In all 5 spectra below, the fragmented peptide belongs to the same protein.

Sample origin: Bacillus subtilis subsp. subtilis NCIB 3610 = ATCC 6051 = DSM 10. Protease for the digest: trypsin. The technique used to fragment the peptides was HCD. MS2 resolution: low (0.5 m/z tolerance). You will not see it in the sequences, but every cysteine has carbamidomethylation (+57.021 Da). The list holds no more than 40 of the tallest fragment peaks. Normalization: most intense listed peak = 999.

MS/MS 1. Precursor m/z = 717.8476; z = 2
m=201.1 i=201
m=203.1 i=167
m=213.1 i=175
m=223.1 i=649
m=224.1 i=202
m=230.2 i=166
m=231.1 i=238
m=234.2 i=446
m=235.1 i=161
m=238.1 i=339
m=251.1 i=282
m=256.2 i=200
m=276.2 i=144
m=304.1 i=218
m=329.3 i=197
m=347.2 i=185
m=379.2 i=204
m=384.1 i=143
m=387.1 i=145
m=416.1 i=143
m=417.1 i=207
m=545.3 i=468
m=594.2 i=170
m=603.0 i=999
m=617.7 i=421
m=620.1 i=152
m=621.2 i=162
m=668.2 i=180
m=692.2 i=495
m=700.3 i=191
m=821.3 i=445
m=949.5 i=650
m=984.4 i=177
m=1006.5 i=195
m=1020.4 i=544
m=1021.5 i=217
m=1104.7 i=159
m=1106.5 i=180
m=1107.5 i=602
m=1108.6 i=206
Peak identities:
- 304.1: y(2) +ER
- 417.1: y(3) +L
- 545.3: y(4) +Q
- 692.2: y(5) +F
- 821.3: y(6) +E
- 949.5: y(7) +Q
- 1020.4: y(8) +A
- 1107.5: y(9) +S
- 603.0: y(10) 2+ +P
- 231.1: b(2) +ET
- 213.1: b(2)-H2O
- 203.1: a(2)
- 387.1: a(4)
- 1021.5: y(8) M+1
- 1108.6: y(9) M+1
Leading candidate: ETPSAQEFQLER - confident, 99%

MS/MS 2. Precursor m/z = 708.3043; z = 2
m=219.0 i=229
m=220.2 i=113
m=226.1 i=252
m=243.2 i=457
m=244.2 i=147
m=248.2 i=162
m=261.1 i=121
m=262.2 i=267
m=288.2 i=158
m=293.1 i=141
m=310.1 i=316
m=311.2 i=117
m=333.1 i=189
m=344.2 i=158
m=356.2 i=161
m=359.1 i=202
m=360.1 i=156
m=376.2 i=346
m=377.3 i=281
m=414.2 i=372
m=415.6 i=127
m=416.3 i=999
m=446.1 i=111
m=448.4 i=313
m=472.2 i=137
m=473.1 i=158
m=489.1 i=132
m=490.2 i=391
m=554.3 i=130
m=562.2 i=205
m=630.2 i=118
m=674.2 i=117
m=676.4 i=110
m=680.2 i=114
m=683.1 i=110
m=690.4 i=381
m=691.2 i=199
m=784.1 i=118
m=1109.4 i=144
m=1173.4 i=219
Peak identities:
- 310.1: y(2) +YK
- 554.3: y(4) +ED
- 683.1: y(5) +E
- 784.1: y(6) +T
- 1173.4: y(9) +LEM[+15.9949]
- 243.2: b(2) +NQ
- 356.2: b(3) +L
- 293.1: y(2)-NH3
- 226.1: b(2)-NH3
Leading candidate: NQLEM[+15.9949]TEEDYK - confident, 99%

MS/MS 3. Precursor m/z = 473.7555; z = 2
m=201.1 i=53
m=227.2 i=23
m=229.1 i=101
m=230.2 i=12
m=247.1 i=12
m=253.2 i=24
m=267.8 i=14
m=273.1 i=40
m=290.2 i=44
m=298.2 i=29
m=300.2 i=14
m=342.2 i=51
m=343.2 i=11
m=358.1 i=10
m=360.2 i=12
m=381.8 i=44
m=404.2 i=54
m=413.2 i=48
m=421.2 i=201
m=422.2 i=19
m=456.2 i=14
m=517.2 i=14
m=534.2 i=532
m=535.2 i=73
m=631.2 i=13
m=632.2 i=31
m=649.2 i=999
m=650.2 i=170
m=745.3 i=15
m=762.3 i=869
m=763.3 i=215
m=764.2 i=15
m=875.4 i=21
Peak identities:
- 290.2: y(2) +DR
- 421.2: y(3) +M
- 534.2: y(4) +I
- 649.2: y(5) +D
- 762.3: y(6) +I
- 381.8: y(6) 2+
- 875.4: y(7) +L
- 298.2: b(3) +ALI
- 413.2: b(4) +D
- 273.1: y(2)-NH3
- 404.2: y(3)-NH3
- 632.2: y(5)-NH3
- 422.2: y(3) M+1
- 535.2: y(4) M+1
- 650.2: y(5) M+1
- 763.3: y(6) M+1
Leading candidate: ALIDIMDR - confident, 99%

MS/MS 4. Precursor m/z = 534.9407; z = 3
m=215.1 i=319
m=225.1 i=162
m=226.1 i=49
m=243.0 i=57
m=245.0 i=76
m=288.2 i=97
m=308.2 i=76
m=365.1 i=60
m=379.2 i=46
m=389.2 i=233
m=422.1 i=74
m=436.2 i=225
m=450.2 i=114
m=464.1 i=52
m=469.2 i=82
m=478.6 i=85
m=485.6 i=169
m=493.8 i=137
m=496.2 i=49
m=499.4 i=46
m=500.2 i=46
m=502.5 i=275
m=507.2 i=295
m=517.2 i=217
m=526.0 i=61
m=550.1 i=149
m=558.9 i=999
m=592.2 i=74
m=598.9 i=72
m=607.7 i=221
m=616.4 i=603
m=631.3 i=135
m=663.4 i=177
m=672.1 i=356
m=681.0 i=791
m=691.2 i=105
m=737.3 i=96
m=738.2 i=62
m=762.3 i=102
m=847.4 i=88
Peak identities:
- 288.2: y(2) +LR
- 389.2: y(3) +T
- 517.2: y(4) +Q
- 631.3: y(5) +N
- 847.4: y(7) +SE
- 502.5: y(8) 2+ +R
- 558.9: y(9) 2+ +L
- 616.4: y(10) 2+ +D
- 681.0: y(11) 2+ +E
- 737.3: y(12) 2+ +L
- 243.0: b(2) +EL
- 422.1: b(7) 2+
- 500.2: y(4)-NH3
- 225.1: b(2)-H2O
- 469.2: b(4)-H2O
- 598.9: b(10)-H2O 2+
- 215.1: a(2)
Leading candidate: ELEDLRSENQTLR - confident, 99%

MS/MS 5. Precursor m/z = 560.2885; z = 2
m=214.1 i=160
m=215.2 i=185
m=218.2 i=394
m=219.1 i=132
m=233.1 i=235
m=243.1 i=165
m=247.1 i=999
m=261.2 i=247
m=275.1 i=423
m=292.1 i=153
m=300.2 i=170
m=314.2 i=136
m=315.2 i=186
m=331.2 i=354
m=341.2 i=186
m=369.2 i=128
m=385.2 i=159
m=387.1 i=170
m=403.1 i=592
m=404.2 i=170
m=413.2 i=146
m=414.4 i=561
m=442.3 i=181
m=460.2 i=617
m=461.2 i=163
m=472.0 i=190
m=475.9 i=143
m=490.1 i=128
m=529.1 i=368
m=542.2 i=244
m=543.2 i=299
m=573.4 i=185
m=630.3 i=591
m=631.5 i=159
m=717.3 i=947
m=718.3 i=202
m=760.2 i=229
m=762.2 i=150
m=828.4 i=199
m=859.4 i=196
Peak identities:
- 218.2: y(2) +AK
- 331.2: y(3) +L
- 460.2: y(4) +E
- 573.4: y(5) +I
- 630.3: y(6) +G
- 717.3: y(7) +S
- 275.1: b(2) +[-17.0265]-QY
- 403.1: b(3) +Q
- 490.1: b(4) +S
- 314.2: y(3)-NH3
- 442.3: y(4)-H2O
- 828.4: y(8)-NH3
- 385.2: b(3)-H2O
- 529.1: b(5)-H2O
- 247.1: a(2)
- 404.2: b(3) M+1
- 461.2: y(4) M+1
- 631.5: y(6) M+1
- 718.3: y(7) M+1
Leading candidate: [-17.0265]-QYQSGIELAK - confident, 99%

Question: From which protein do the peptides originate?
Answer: Sporulation-specific transcriptional regulator GerR (gerR, O34549).

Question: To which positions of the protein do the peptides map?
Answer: QYQSGIELAK (60-69), ETPSAQEFQLER (118-129), ELEDLRSENQTLR (142-154), NQLEMTEEDYK (155-165), ALIDIMDR (166-173).

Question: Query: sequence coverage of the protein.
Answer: Coverage 28% (54/193 residues).